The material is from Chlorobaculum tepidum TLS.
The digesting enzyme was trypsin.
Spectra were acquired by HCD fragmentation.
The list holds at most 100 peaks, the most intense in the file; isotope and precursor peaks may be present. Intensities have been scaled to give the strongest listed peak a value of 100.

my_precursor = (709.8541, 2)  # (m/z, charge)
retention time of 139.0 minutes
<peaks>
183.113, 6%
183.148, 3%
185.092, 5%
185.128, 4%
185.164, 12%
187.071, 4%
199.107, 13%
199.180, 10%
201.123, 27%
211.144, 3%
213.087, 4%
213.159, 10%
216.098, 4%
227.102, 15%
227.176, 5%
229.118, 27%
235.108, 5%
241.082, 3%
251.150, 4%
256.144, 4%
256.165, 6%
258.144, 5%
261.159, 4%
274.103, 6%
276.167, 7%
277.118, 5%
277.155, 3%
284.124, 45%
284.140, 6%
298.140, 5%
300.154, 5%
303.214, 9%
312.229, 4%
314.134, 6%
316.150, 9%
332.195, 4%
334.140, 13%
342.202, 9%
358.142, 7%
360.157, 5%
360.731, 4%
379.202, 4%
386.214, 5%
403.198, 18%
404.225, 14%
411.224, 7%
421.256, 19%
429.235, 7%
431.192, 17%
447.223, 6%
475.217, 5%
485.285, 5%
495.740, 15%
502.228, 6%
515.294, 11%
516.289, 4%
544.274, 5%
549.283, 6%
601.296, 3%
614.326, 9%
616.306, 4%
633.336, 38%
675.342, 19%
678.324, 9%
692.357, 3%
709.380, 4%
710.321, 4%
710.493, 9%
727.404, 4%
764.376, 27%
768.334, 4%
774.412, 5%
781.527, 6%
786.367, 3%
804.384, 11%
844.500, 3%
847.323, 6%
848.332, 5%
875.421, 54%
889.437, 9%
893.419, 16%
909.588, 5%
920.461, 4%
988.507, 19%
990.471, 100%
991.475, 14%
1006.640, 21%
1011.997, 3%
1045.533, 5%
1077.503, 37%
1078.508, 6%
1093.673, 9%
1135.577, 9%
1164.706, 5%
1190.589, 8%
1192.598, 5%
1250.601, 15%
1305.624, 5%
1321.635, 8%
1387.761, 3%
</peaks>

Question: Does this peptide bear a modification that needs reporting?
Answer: The answer is no.

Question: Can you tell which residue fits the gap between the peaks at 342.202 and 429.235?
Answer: It works out to 87.033, which fits serine (S) (residue mass 87.032).

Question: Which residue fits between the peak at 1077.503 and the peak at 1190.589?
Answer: Spacing 113.086 -> leucine or isoleucine (L/I), residue mass 113.084.

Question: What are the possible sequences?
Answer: LDISPEMPDFVR
Est. probability: 99%
Alternative assignments: n/a

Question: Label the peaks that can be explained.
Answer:
185.092 → int. SP
199.107 → int. PE-CO
201.123 → a2+
213.087 → int. PD
227.102 → int. PE
229.118 → b2+
298.140 → int. DIS-H2O
314.134 → int. SPE
316.150 → int. DIS
342.202 → b3+
358.142 → int. PEM
360.157 → int. PDF
404.225 → y3-NH3+
411.224 → b4-H2O+
421.256 → y3+
429.235 → b4+
495.740 → y8++
616.306 → y5-NH3+
633.336 → y5+
764.376 → y6+
786.367 → b7+
893.419 → y7+
990.471 → y8+
991.475 → y8+ M+1
1077.503 → y9+
1078.508 → y9+ M+1
1190.589 → y10+
1305.624 → y11+

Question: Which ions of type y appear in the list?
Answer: y3, y5, y6, y7, y8, y9, y10 and y11.

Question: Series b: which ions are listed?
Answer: b2, b3, b4 and b7.